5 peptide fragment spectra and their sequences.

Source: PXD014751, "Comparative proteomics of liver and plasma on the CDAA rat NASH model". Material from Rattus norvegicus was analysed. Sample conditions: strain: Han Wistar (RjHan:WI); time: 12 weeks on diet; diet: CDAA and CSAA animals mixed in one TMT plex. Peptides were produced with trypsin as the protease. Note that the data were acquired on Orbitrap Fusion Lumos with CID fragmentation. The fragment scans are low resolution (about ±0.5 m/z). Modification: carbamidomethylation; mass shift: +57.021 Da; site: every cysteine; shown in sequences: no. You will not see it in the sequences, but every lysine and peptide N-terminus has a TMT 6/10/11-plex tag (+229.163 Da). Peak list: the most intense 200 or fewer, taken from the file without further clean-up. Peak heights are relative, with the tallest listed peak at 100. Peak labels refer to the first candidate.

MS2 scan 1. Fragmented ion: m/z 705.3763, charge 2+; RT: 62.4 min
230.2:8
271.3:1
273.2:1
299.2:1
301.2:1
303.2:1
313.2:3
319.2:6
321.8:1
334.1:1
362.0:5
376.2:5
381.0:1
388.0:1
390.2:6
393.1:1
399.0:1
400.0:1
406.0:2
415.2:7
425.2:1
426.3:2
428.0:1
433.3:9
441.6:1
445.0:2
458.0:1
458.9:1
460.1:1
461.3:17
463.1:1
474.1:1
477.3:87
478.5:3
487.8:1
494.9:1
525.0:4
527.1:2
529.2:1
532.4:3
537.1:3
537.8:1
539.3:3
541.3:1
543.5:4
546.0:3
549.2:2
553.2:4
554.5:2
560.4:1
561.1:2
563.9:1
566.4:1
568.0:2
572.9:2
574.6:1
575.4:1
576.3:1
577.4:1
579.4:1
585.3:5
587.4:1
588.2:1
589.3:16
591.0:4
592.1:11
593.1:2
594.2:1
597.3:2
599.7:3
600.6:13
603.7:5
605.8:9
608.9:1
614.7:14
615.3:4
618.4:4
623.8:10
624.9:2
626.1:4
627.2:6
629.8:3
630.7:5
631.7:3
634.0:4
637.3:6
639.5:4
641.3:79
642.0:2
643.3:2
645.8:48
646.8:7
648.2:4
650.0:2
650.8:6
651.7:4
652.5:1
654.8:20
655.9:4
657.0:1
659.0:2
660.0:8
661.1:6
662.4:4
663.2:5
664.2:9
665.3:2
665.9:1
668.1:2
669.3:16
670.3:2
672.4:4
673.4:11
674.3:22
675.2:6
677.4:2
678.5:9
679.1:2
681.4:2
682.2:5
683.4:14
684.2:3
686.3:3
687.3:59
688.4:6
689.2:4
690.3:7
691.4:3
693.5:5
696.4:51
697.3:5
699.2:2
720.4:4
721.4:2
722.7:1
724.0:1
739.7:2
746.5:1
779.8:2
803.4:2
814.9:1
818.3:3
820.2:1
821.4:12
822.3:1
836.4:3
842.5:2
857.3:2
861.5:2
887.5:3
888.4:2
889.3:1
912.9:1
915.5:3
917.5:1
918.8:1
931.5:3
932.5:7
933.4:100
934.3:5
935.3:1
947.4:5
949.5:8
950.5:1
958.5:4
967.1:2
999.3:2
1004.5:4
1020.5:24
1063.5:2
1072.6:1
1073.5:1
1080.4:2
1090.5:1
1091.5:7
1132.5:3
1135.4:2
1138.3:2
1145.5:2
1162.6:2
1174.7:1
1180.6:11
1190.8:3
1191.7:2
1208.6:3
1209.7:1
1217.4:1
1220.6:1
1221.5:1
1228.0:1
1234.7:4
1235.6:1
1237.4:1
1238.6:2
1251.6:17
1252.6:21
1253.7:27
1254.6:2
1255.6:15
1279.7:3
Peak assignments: 390.2 (b1), 433.3 (a2), 461.3 (b2), 477.3 (y2), 478.5 (y2+i), 589.3 (b3), 645.8 (b7²⁺), 672.4 (b4-H2O), 673.4 (b4-NH3), 690.3 (b4), 691.4 (b4+i), 696.4 (prec-H2O²⁺), 720.4 (y4), 721.4 (y4+i), 818.3 (b5), 821.4 (y5), 822.3 (y5+i), 931.5 (y6-H2O), 932.5 (y6-NH3), 933.4 (b6), 934.3 (b6+i), 949.5 (y6), 950.5 (y6+i), 1020.5 (y7)
Putative peptide: CAQTQDKT
How sure: 99%

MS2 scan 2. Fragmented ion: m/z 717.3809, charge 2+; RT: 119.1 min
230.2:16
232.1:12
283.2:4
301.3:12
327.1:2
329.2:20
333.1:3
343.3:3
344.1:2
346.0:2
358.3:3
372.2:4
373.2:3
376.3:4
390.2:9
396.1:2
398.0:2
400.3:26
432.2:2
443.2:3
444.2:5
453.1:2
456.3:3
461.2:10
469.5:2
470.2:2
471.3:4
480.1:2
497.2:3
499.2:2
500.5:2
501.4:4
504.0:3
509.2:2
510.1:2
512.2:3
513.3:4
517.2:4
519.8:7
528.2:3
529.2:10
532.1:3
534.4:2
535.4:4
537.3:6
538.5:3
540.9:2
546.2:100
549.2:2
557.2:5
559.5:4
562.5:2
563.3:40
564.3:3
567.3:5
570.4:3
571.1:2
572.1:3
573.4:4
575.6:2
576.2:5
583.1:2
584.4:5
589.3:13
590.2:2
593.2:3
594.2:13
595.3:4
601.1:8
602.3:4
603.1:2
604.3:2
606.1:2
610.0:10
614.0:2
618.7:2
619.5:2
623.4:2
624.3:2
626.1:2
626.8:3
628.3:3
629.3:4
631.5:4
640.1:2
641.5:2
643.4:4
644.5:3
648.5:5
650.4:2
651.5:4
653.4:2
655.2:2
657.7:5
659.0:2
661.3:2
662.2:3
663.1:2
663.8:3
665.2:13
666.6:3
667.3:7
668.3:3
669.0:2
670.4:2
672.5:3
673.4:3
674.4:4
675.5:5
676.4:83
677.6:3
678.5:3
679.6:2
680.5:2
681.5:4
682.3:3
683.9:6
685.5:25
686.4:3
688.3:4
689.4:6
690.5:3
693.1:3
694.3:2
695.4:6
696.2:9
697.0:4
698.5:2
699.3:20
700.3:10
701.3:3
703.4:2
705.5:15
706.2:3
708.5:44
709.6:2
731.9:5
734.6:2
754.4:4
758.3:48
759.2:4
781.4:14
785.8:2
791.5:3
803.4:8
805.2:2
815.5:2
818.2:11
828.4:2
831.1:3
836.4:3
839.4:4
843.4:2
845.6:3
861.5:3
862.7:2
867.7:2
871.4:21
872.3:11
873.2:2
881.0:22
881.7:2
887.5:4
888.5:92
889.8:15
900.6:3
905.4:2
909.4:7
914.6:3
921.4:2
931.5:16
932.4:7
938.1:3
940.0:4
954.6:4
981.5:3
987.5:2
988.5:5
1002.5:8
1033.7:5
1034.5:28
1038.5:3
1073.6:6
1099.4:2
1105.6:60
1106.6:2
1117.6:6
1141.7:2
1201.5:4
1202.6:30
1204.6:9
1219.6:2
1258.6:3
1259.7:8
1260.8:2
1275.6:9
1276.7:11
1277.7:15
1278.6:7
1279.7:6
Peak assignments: 232.1 (y2), 301.3 (a1), 329.2 (b1), 372.2 (a2), 400.3 (b2), 432.2 (y4), 528.2 (y5-H2O), 529.2 (y5-NH3), 535.4 (a3), 546.2 (y5), 563.3 (b3), 564.3 (b3+i), 661.3 (y6), 676.4 (b4), 708.5 (prec-H2O²⁺), 758.3 (y7), 759.2 (y7+i), 871.4 (y8), 872.3 (y8+i), 888.5 (b6), 1002.5 (b7), 1034.5 (y9), 1073.6 (b8), 1105.6 (y10), 1106.6 (y10+i), 1202.6 (b9), 1259.7 (b10), 1260.8 (b10+i)
Putative peptide: VAYLPDNAEGR
How sure: 99%

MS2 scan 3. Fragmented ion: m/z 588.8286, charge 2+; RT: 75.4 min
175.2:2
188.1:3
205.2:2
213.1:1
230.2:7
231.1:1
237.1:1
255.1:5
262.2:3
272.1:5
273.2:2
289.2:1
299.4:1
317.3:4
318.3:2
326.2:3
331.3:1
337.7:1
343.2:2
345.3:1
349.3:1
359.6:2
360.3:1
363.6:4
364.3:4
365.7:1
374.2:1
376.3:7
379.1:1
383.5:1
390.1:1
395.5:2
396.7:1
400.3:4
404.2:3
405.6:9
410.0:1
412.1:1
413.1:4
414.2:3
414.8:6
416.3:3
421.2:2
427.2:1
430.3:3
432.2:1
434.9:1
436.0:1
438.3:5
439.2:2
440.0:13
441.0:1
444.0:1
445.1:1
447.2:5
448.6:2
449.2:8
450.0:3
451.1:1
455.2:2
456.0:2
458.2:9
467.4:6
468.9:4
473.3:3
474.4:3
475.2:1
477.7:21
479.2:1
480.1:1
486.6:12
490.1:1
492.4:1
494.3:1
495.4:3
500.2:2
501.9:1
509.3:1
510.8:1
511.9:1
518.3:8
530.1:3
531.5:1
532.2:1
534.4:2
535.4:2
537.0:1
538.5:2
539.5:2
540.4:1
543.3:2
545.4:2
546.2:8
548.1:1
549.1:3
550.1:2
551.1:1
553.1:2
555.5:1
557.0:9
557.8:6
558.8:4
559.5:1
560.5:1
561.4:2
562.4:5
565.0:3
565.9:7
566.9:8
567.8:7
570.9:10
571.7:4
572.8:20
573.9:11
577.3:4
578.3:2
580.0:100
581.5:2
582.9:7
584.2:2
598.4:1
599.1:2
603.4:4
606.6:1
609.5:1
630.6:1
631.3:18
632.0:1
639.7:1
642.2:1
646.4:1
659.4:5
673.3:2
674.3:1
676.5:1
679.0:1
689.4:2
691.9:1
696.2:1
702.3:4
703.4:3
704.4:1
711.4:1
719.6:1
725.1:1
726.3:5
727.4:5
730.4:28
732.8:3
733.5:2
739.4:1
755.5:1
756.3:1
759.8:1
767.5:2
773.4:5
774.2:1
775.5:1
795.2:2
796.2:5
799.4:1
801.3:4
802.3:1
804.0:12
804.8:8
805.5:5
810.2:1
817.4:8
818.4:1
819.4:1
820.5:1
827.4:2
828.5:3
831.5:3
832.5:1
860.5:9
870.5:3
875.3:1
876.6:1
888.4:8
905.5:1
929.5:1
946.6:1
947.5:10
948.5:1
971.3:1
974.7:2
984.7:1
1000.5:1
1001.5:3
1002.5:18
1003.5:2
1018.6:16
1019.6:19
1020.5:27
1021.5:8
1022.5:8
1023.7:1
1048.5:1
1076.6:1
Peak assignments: 175.2 (y1), 317.3 (b1), 376.3 (a2), 404.2 (b2), 447.2 (y4), 518.3 (b3), 546.2 (y5), 580.0 (prec-H2O²⁺), 631.3 (b4), 730.4 (b5), 773.4 (y7), 774.2 (y7+i), 817.4 (b6), 818.4 (b6+i), 860.5 (y8), 870.5 (b7-H2O), 888.4 (b7), 1002.5 (b8), 1003.5 (b8+i)
Putative peptide: SSNLVSANR
How sure: 99%

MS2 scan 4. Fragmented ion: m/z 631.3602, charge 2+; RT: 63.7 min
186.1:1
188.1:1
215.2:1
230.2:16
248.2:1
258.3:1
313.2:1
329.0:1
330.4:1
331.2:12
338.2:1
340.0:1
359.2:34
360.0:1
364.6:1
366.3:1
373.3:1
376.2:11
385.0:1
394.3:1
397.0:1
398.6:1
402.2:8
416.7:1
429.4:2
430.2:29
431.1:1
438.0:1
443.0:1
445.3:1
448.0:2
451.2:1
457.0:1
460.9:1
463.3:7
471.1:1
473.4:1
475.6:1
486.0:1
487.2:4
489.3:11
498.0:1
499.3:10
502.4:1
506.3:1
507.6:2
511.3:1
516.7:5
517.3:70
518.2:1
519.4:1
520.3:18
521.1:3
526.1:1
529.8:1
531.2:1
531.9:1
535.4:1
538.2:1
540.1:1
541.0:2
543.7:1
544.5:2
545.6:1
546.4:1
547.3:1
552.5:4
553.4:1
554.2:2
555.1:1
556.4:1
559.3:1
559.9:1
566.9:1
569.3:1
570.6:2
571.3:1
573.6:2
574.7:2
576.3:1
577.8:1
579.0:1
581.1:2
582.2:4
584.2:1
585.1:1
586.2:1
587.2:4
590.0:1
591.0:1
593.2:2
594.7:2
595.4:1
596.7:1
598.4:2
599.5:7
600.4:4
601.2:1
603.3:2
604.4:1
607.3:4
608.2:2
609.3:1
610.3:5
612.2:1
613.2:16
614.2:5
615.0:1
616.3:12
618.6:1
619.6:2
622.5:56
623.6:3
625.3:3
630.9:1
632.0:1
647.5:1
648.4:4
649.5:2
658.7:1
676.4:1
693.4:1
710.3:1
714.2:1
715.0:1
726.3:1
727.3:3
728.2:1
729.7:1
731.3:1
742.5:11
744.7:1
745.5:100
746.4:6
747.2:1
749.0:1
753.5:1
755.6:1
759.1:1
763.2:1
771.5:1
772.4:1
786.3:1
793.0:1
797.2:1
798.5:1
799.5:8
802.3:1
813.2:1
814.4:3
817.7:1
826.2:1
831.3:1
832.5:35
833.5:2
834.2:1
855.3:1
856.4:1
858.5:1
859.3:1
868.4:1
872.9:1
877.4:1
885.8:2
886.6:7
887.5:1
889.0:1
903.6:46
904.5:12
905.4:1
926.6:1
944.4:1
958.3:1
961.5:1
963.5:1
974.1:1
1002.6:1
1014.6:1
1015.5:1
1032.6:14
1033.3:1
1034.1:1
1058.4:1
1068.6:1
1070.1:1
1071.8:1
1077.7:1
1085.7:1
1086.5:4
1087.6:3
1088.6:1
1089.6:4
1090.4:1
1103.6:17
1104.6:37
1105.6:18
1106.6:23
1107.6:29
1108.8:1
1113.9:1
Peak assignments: 331.2 (a1), 359.2 (b1), 360.0 (b1+i), 376.2 (y1), 402.2 (a2), 430.2 (b2), 431.1 (b2+i), 463.3 (y2), 489.3 (a3), 499.3 (b3-H2O), 517.3 (b3), 518.2 (b3+i), 520.3 (y3), 622.5 (prec-H2O²⁺), 648.4 (y4), 649.5 (y4+i), 742.5 (b5), 745.5 (y5), 746.4 (y5+i), 799.5 (b6), 814.4 (y6-H2O), 832.5 (y6), 833.5 (y6+i), 903.6 (y7), 904.5 (y7+i)
Putative peptide: EASPQGSK
How sure: 99%

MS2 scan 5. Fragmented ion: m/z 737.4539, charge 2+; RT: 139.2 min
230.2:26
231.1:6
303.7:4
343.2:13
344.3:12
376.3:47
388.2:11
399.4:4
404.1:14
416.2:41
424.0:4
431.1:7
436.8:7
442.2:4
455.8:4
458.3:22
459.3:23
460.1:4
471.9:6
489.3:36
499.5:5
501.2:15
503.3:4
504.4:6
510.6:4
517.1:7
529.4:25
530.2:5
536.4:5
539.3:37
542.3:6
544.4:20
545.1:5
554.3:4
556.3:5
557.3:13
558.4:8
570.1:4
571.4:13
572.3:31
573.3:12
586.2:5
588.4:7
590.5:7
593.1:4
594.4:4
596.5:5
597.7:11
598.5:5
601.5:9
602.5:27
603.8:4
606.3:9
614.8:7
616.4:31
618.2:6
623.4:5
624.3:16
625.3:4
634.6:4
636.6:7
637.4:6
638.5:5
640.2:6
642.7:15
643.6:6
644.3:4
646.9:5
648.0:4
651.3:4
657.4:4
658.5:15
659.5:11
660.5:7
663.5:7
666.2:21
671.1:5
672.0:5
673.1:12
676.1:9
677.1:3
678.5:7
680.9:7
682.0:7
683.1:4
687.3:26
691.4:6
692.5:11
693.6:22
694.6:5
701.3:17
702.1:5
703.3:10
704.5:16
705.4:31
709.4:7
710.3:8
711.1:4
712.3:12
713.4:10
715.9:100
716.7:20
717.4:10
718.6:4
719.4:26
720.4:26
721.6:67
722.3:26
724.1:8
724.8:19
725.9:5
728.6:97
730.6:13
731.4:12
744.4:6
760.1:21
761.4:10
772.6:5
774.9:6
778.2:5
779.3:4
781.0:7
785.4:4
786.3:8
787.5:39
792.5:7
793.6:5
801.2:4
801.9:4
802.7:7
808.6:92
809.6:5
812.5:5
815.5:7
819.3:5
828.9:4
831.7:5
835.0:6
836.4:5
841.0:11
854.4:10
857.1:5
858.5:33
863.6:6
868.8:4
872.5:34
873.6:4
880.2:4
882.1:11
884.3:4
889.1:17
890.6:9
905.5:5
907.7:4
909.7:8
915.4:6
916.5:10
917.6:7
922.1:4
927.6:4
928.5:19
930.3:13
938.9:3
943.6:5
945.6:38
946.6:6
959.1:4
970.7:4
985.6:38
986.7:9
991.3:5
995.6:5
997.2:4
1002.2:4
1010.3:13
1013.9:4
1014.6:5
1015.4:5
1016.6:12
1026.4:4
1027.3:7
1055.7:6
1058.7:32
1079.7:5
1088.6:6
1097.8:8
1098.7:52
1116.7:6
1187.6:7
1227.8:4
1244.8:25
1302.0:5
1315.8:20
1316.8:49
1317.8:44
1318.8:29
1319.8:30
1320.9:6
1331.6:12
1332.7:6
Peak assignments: 376.3 (y1), 388.2 (a2), 416.2 (b2), 489.3 (y2), 529.4 (b3), 602.5 (y3), 616.4 (b4), 687.3 (b5), 728.6 (prec-H2O²⁺), 730.6 (y4), 744.4 (b6), 787.5 (y5), 854.4 (b7-H2O), 858.5 (y6), 872.5 (b7), 873.6 (b7+i), 928.5 (y7-NH3), 945.6 (y7), 946.6 (y7+i), 985.6 (b8), 986.7 (b8+i), 1058.7 (y8), 1098.7 (b9)
Putative peptide: GELSAGQLLK
How sure: 99%